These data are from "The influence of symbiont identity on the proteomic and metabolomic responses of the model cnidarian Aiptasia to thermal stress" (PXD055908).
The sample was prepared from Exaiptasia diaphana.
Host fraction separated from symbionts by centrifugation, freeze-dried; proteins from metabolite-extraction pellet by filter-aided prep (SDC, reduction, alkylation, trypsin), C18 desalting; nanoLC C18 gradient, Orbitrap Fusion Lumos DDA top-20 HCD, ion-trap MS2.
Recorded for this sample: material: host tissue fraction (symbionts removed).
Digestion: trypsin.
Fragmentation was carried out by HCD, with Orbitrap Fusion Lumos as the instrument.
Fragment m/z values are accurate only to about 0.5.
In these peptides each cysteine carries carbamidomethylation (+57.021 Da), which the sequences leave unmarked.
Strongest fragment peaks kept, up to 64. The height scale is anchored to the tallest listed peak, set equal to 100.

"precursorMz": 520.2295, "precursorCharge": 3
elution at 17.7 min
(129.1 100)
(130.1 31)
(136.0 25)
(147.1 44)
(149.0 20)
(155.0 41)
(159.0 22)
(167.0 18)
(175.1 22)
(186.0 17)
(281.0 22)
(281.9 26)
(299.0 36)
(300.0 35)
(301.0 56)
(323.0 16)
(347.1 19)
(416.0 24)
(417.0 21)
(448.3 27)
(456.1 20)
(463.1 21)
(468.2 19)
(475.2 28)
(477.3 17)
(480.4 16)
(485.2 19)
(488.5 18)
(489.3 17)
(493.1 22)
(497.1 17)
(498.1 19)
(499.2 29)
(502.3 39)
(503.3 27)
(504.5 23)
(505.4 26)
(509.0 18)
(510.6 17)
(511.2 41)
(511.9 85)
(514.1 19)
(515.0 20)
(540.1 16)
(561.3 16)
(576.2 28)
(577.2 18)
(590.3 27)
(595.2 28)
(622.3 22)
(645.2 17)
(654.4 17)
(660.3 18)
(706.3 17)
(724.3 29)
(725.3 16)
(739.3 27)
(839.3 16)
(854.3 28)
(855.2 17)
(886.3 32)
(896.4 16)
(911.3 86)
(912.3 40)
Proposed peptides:
1) YHSSTSGDEM(+15.99)TSLK: 0.99
PTMs: oxidation on M10
Calculated monoisotopic mass: 1557.6617 Da
Precursor mass error: +3.2 ppm
Share of listed intensity explained: 24%
From protein: Histidine kinase/HSP90-like ATPase domain-containing protein (A0A913WZW4)
Location: 457-470
Taxon: Exaiptasia diaphana
Precursor neutral mass: 1557.667 Da
Order not fixed by the main ion series: Y1-H2, S3-T5, S12-L13
Annotation:
(129.1 100) [y1-18]
(130.1 31) [n/a]
(136.0 25) [imm Y]
(147.1 44) [y1]
(149.0 20) [n/a]
(155.0 41) [n/a]
(159.0 22) [n/a]
(167.0 18) [n/a]
(175.1 22) [n/a]
(186.0 17) [n/a]
(281.0 22) [n/a]
(281.9 26) [n/a]
(299.0 36) [n/a]
(300.0 35) [n/a]
(301.0 56) [b2]
(323.0 16) [n/a]
(347.1 19) [y3]
(416.0 24) [n/a]
(417.0 21) [n/a]
(448.3 27) [y4]
(456.1 20) [n/a]
(463.1 21) [n/a]
(468.2 19) [n/a]
(475.2 28) [n/a]
(477.3 17) [n/a]
(480.4 16) [n/a]
(485.2 19) [n/a]
(488.5 18) [n/a]
(489.3 17) [n/a]
(493.1 22) [n/a]
(497.1 17) [n/a]
(498.1 19) [n/a]
(499.2 29) [n/a]
(502.3 39) [n/a]
(503.3 27) [n/a]
(504.5 23) [n/a]
(505.4 26) [n/a]
(509.0 18) [n/a]
(510.6 17) [n/a]
(511.2 41) [n/a]
(511.9 85) [n/a]
(514.1 19) [n/a]
(515.0 20) [n/a]
(540.1 16) [n/a]
(561.3 16) [n/a]
(576.2 28) [b5]
(577.2 18) [n/a]
(590.3 27) [n/a]
(595.2 28) [y5]
(622.3 22) [n/a]
(645.2 17) [b6-18]
(654.4 17) [n/a]
(660.3 18) [n/a]
(706.3 17) [n/a]
(724.3 29) [y6]
(725.3 16) [y6+i]
(739.3 27) [n/a]
(839.3 16) [y7]
(854.3 28) [n/a]
(855.2 17) [n/a]
(886.3 32) [n/a]
(896.4 16) [y8]
(911.3 86) [n/a]
(912.3 40) [n/a]